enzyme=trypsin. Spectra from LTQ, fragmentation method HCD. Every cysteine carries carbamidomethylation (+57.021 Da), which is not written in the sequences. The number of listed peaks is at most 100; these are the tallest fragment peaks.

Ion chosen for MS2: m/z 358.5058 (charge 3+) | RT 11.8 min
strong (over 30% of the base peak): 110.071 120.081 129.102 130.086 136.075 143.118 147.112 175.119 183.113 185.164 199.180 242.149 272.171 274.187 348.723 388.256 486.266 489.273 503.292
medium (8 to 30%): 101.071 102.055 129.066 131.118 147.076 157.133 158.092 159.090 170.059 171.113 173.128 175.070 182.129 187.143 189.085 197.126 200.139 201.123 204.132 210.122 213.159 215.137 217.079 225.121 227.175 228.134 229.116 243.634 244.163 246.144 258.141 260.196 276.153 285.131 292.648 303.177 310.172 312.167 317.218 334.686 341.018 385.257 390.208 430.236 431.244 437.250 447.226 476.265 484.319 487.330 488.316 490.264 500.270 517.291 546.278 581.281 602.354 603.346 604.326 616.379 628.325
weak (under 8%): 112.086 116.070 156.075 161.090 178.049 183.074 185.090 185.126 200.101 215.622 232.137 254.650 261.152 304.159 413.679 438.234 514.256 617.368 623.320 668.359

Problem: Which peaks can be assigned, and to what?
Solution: y1 = 175.119, y2 = 274.187, y4 = 486.266, y4++ = 243.634, y5 = 623.320, y5++ = 312.167, b2 = 175.070, y1-NH3 = 158.092, a2 = 147.076, immonium E = 102.055, immonium H = 110.071, immonium R-NH3 = 112.086, immonium F = 120.081

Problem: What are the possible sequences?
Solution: SSEFHPDVR - firm

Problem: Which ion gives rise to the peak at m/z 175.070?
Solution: m/z 175.070 is assigned as b2, that is, the first 2 residues (SS), charge 1+.

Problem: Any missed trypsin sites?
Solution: It has none.

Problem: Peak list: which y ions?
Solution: y1, y2, y4 and y5.